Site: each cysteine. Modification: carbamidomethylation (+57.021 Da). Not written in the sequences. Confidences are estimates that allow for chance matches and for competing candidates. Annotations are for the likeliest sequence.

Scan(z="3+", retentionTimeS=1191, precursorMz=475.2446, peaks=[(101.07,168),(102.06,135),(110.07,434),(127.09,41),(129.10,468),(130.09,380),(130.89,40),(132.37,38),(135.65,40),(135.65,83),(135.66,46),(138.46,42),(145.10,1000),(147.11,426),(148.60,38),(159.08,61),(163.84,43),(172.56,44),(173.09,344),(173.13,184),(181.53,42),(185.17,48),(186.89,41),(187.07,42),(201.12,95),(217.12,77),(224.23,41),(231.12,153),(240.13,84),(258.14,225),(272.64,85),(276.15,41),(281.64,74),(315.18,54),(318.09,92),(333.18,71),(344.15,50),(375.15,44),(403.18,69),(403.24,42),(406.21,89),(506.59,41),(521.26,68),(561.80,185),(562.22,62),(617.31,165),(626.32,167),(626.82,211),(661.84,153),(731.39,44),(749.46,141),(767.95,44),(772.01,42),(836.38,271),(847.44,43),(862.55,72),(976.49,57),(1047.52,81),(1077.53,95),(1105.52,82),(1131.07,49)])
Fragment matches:
m/z 147.11: y1 +K
m/z 276.15: y2 +E
m/z 333.18: y3 +G
m/z 521.26: y5 +ST
m/z 561.80: y10^2+
m/z 626.32: y11^2+ +E
m/z 661.84: y12^2+ +A
m/z 173.09: b2 +TA
m/z 129.10: y1-H2O
m/z 130.09: y1-NH3
m/z 258.14: y2-H2O
m/z 617.31: y6-NH3
m/z 145.10: a2
m/z 159.08: int(TG)
m/z 173.13: int(LS-CO)
m/z 187.07: int(GE)
m/z 201.12: int(LS)
m/z 375.15: int(STGE)
m/z 102.06: E immonium
m/z 626.82: y11^2+ isotope
Potential peptides: {"TAENFRALSTGEK": "99%"}
Modifications: none; Share of listed intensity explained: 58%; Backbone bonds with an ion: 7 of 12; Protein's organism: Mus musculus; Order taken from the database: N4-L8, S9-T10

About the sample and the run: The origin of the sample is Mus musculus. The study measures protein turnover and expression of intestinal epithelial cell proteins in mice by in vivo stable isotope labelling over time. Five intestinal segments are compared, and germ-free mice are compared with conventionally raised mice. Sample details: fraction: SAX fraction pH 3. Cleaved with trypsin. Fragmentation: HCD.